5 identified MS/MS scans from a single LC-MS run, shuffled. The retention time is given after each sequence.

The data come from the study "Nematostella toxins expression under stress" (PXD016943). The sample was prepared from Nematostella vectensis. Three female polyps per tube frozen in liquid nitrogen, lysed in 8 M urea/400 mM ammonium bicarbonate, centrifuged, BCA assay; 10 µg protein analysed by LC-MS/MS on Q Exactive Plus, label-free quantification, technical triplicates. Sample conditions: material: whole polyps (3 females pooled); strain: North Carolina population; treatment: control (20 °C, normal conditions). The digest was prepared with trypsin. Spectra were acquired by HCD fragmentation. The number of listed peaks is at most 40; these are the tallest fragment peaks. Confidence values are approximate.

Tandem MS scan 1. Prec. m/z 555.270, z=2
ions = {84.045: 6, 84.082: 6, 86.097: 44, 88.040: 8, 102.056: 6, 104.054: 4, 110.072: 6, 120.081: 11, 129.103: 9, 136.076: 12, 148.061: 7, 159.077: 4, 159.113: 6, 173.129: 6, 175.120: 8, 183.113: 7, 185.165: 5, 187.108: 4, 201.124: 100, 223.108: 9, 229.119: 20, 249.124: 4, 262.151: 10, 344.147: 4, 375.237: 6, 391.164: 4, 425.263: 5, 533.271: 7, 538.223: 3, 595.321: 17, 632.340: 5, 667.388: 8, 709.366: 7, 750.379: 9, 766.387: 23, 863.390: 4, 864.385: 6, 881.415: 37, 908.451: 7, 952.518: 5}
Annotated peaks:
- a2+, 201.124
- immonium L/I, 86.097
- y8+, 881.415
- y7+, 766.387
- b2+, 229.119
- y5+, 595.321
- immonium Y, 136.076
- y2+, 262.151
- a1+, 88.040
- y1+, 175.120
- y6+, 709.366
- y3+, 375.237
- y8-NH3+, 864.385
- b3+, 344.147
Candidate: DLDGNGYISR
Assignment confidence: 99%
Retention time: 60.6 min

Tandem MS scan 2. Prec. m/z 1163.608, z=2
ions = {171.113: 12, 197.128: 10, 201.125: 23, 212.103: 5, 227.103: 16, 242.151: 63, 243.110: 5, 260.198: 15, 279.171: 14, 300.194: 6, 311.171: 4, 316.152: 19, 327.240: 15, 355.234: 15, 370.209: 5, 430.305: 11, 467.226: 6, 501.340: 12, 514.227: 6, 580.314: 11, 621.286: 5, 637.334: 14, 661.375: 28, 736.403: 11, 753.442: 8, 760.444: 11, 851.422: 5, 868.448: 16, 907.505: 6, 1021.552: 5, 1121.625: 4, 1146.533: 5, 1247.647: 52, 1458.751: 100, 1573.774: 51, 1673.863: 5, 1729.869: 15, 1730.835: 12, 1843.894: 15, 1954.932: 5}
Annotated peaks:
- y13+, 1458.751
- b3+, 242.151
- y11+, 1247.647
- y14+, 1573.774
- y6+, 661.375
- internal PE, 227.103
- b9+, 868.448
- y16+, 1729.869
- b4+, 355.234
- y17+, 1843.894
- a4+, 327.240
- y2+, 260.198
- b7-NH3+, 637.334
- y5+, 501.340
- b2+, 171.113
- b6-NH3+, 580.314
- b8-NH3+, 736.403
- y4+, 430.305
- y7+, 760.444
- y8+, 907.505
- internal QN, 243.110
- y9+, 1021.552
- b9-NH3+, 851.422
- y18-NH3+, 1954.932
- internal PN, 212.103
Candidate: GLAIQNGVDPNPENFVC(cam)AGIIK
Assignment confidence: 99%
Retention time: 117.5 min

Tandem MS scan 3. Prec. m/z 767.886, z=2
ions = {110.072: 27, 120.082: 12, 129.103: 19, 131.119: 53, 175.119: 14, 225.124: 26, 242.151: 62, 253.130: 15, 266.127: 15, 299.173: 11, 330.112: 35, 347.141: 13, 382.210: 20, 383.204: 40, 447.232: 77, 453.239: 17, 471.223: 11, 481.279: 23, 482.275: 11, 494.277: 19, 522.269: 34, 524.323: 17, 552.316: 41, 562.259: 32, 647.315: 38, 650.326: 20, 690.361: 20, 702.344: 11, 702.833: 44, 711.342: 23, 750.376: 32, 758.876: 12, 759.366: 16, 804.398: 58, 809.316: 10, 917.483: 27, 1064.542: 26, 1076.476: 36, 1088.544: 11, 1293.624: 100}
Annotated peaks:
- y13+, 1293.624
- y5+, 447.232
- b2+, 242.151
- y8+, 804.398
- y14-NH3++, 702.833
- y13++, 647.315
- y6+, 562.259
- y9+, 917.483
- b2-NH3+, 225.124
- y10+, 1064.542
- y14++, 711.342
- y7+, 690.361
- precursor-NH3++, 759.366
- y1+, 175.119
- precursor-H2O++, 758.876
- immonium F, 120.082
- b5+, 471.223
- b3+, 299.173
- y14-H2O++, 702.344
- b10+, 1088.544
Candidate: IQGGDFINKDGTGGR
Assignment confidence: 99%
Retention time: 44.3 min

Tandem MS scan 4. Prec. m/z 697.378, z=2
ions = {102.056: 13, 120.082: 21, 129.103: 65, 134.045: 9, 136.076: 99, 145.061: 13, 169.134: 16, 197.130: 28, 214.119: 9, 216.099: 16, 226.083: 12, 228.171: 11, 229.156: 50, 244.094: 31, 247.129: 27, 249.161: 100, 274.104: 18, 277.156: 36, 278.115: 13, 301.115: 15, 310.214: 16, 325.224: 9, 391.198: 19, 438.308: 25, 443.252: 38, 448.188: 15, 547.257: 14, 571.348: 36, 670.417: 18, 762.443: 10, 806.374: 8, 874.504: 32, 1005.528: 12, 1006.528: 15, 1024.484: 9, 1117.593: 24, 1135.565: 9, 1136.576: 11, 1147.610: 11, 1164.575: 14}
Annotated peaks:
- a2+, 249.161
- immonium Y, 136.076
- y4+, 443.252
- y5+, 571.348
- b2+, 277.156
- y8+, 874.504
- internal NE, 244.094
- internal PV, 197.130
- y2+, 247.129
- internal KPVI, 438.308
- y10+, 1117.593
- immonium F, 120.082
- b3+, 391.198
- y6+, 670.417
- internal PVI, 310.214
- internal NE-CO, 216.099
- internal PV-CO, 169.134
- internal NEGF, 448.188
- internal NEG, 301.115
- internal YN, 278.115
- immonium E, 102.056
- internal NE-H2O, 226.083
- internal VK, 228.171
- b10+, 1147.610
- internal VKP, 325.224
- y1+, 134.045
- b7-NH3+, 806.374
Candidate: LYNEGFVKPVID
Assignment confidence: 99%
Retention time: 92.3 min

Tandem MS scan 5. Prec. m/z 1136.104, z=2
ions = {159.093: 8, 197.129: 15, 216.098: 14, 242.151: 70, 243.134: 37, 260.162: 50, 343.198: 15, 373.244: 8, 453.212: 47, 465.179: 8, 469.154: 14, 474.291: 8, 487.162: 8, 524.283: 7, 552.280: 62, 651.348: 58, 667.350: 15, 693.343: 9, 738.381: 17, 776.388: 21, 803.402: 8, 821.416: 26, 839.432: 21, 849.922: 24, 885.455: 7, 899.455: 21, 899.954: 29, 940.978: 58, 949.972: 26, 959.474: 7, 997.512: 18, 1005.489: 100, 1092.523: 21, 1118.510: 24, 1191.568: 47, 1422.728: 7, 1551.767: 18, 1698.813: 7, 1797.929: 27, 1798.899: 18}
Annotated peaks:
- y2-H2O+, 242.151
- b5+, 552.280
- b6+, 651.348
- b18-H2O++, 940.978
- y2+, 260.162
- b4+, 453.212
- y2-NH3+, 243.134
- b17++ 13C, 899.954
- b8-H2O+, 821.416
- b18++, 949.972
- b16++, 849.922
- b17++, 899.455
- b8+, 839.432
- b15++, 776.388
- b19-H2O++, 997.512
- b15+, 1551.767
- b7+, 738.381
- b13-H2O++, 667.350
- internal TIQ, 343.198
- y4+, 474.291
- y3+, 373.244
- b14+, 1422.728
- a5+, 524.283
Candidate: SEVHVVSTPTKDAAEFVTIQL
Assignment confidence: 99%
Retention time: 106.7 min